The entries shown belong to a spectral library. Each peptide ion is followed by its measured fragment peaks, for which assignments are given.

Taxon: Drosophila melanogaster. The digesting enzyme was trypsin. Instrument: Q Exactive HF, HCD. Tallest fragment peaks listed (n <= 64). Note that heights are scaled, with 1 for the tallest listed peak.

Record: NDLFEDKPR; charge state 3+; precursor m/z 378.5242
82.74 ... 0.06;
84.08 ... 0.11 "Imm-K-NH3";
86.10 ... 0.73 "Imm-L/I";
87.06 ... 0.34 "a1";
88.04 ... 0.09 "Imm-D";
88.08 ... 0.17;
96.32 ... 0.10;
100.16 ... 0.07;
104.37 ... 0.06;
120.08 ... 1.00 "Imm-F";
123.72 ... 0.08;
129.10 ... 0.27;
136.08 ... 0.23;
152.50 ... 0.07;
156.52 ... 0.07;
164.71 ... 0.09;
175.12 ... 0.15 "y1";
184.07 ... 0.08;
189.10 ... 0.32;
191.12 ... 0.10;
201.12 ... 0.23;
217.86 ... 0.09;
217.89 ... 0.12;
226.12 ... 0.10;
230.08 ... 0.08 "b2";
233.17 ... 0.17;
239.10 ... 0.41;
244.17 ... 0.11;
249.12 ... 0.28 "internal FE-CO";
258.65 ... 0.10;
263.10 ... 0.08;
267.10 ... 0.10;
272.17 ... 0.61 "y2";
277.12 ... 0.15 "internal FE";
280.13 ... 0.07;
281.11 ... 0.17;
303.45 ... 0.12;
303.49 ... 0.35;
307.39 ... 0.07;
309.11 ... 0.13;
313.67 ... 0.21 "y5-H2O 2+";
321.02 ... 0.08;
386.17 ... 0.07;
390.96 ... 0.08;
396.21 ... 0.96 "y6 2+";
400.27 ... 0.35 "y3";
491.93 ... 0.09;
515.30 ... 0.66 "y4";
576.45 ... 0.07;
585.06 ... 0.08;
585.37 ... 0.10;
627.32 ... 0.10 "y5-NH3";
644.34 ... 0.67 "y5";
791.41 ... 0.32 "y6"
Posterior probability: 0.99

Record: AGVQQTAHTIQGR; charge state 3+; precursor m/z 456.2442
96.31 ... 0.08;
101.07 ... 0.39 "a2";
108.74 ... 0.07;
110.07 ... 0.21 "Imm-H";
120.08 ... 0.10;
129.07 ... 0.22 "b2";
129.10 ... 0.55 "internal GV-CO";
130.09 ... 0.08;
136.08 ... 0.09;
140.99 ... 0.06;
142.01 ... 0.07;
146.09 ... 0.08;
147.11 ... 0.09;
157.10 ... 0.15 "internal GV";
175.12 ... 0.10 "y1";
181.03 ... 0.05;
181.06 ... 0.06;
183.11 ... 0.07;
200.14 ... 0.07 "a3";
211.11 ... 0.08;
212.10 ... 0.06;
218.05 ... 0.06;
218.07 ... 0.13;
228.14 ... 0.27 "b3";
232.14 ... 0.14 "y2";
232.67 ... 0.06;
239.11 ... 0.13 "internal HT";
240.10 ... 0.14;
257.13 ... 0.17 "internal QQ";
262.14 ... 0.07;
284.14 ... 0.05;
285.16 ... 0.07 "internal GVQ";
303.46 ... 0.11;
303.50 ... 0.13;
347.19 ... 0.13 "y6-H2O 2+";
356.20 ... 0.22 "b4";
360.20 ... 0.38 "y3";
382.71 ... 0.11 "y7-H2O 2+";
391.72 ... 0.08 "y7 2+";
433.24 ... 0.07 "y8-H2O 2+";
438.92 ... 0.11;
442.24 ... 0.25 "y8 2+";
473.28 ... 0.32 "y4";
488.75 ... 0.15;
497.26 ... 0.35 "y9-H2O 2+";
497.76 ... 0.50 "y9-NH3 2+";
506.27 ... 0.21 "y9 2+";
521.25 ... 0.07;
549.24 ... 0.10;
552.29 ... 0.07;
552.78 ... 0.37;
561.29 ... 0.59 "y10-H2O 2+";
561.79 ... 1.00 "y10-NH3 2+";
570.30 ... 0.21 "y10 2+";
574.33 ... 0.75 "y5";
588.44 ... 0.07;
639.83 ... 0.11 "y12-NH3 2+";
648.35 ... 0.22 "y12 2+";
678.35 ... 0.10;
693.39 ... 0.06 "y6-H2O";
711.39 ... 0.55 "y6";
782.43 ... 0.39 "y7";
883.48 ... 0.56 "y8";
1011.53 ... 0.17 "y9"
Posterior probability: 0.99

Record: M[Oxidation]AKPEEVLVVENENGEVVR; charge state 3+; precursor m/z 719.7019
175.12 ... 0.15 "y1";
199.14 ... 0.06 "internal VV";
201.12 ... 0.07 "internal EV-CO";
218.13 ... 0.07;
218.15 ... 0.06;
229.12 ... 0.06 "internal EV";
244.09 ... 0.06 "internal EN";
274.19 ... 0.12 "y2";
298.16 ... 0.08;
303.46 ... 0.09;
303.50 ... 0.05;
343.16 ... 0.05;
373.26 ... 0.14 "y3";
387.20 ... 0.06;
401.20 ... 0.13 "b7 2+";
446.24 ... 0.05;
455.21 ... 0.06 "internal PEEV";
457.74 ... 0.25 "b8 2+";
502.30 ... 0.06 "y4";
507.27 ... 0.13 "b9 2+";
559.32 ... 0.20 "y5";
568.30 ... 0.10 "internal PEEVL";
656.34 ... 0.07 "y6-NH3";
667.37 ... 0.09 "internal PEEVLV";
673.36 ... 0.47 "y6";
678.83 ... 0.08;
696.39 ... 0.06;
702.32 ... 0.27 "b6";
703.33 ... 0.06;
710.82 ... 0.08;
737.39 ... 0.09 "b7-CH4SO";
784.40 ... 0.13 "y7-H2O";
795.46 ... 0.05;
801.38 ... 1.00 "b7";
850.47 ... 0.07 "b8-CH4SO";
899.42 ... 0.15 "y8-NH3";
900.44 ... 0.09;
914.47 ... 0.97 "b8";
916.45 ... 0.88 "y8";
927.41 ... 0.06;
949.54 ... 0.11 "b9-CH4SO";
995.53 ... 0.05 "b9-H2O";
1010.42 ... 0.08;
1011.45 ... 0.06;
1013.54 ... 0.47 "b9";
1027.48 ... 0.21 "y9-H2O";
1028.47 ... 0.35 "y9-NH3";
1045.50 ... 0.82 "y9";
1047.48 ... 0.09;
1056.46 ... 0.14;
1059.49 ... 0.06;
1109.52 ... 0.06;
1112.60 ... 0.09 "b10";
1123.50 ... 0.07;
1127.55 ... 0.21;
1128.54 ... 0.11;
1144.56 ... 0.69 "y10";
1211.54 ... 0.06;
1225.62 ... 0.05 "y11-H2O";
1226.61 ... 0.05 "y11-NH3";
1227.62 ... 0.05 "y11-NH3 13C";
1241.63 ... 0.05;
1243.64 ... 0.21 "y11";
1244.63 ... 0.07
Posterior probability: 0.99

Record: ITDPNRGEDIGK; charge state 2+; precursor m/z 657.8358
96.32 ... 0.04;
104.06 ... 0.05;
108.30 ... 0.04;
108.73 ... 0.06;
129.10 ... 0.26 "y1-H2O";
130.09 ... 0.16 "y1-NH3";
142.02 ... 0.05;
147.11 ... 0.37 "y1";
173.09 ... 0.06;
183.08 ... 0.04;
186.12 ... 0.11 "y2-H2O";
187.11 ... 0.05 "y2-NH3";
187.14 ... 0.18 "a2";
193.31 ... 0.04;
204.13 ... 0.65 "y2";
213.39 ... 0.04;
215.14 ... 0.10 "b2";
217.08 ... 0.05 "internal TD";
218.53 ... 0.09;
260.20 ... 0.15;
303.46 ... 0.08;
303.50 ... 0.13;
317.22 ... 0.56 "y3";
358.16 ... 0.04 "internal EDI";
386.85 ... 0.04;
414.20 ... 0.05;
432.24 ... 0.09 "y4";
451.15 ... 0.07;
456.85 ... 0.05;
493.26 ... 0.76 "y9 2+";
515.32 ... 0.08;
550.77 ... 0.15 "y10 2+";
570.97 ... 0.06;
571.23 ... 0.05;
593.33 ... 0.08;
601.30 ... 0.16 "y11 2+";
648.83 ... 0.08 "p-H2O 2+";
669.29 ... 0.40 "internal PNRGED";
684.32 ... 0.06;
733.38 ... 0.08;
782.38 ... 0.09;
784.32 ... 0.05;
799.04 ... 0.05;
816.42 ... 0.14;
830.43 ... 0.34;
839.41 ... 0.12;
857.41 ... 0.05;
883.43 ... 0.07 "b8";
885.37 ... 0.10;
968.50 ... 0.06;
985.51 ... 0.41 "y9";
998.46 ... 1.00 "b9";
1090.56 ... 0.05;
1100.53 ... 0.22 "y10";
1111.55 ... 0.25 "b10";
1168.55 ... 0.23 "b11";
1186.57 ... 0.14;
1201.58 ... 0.14 "y11"
Posterior probability: 0.99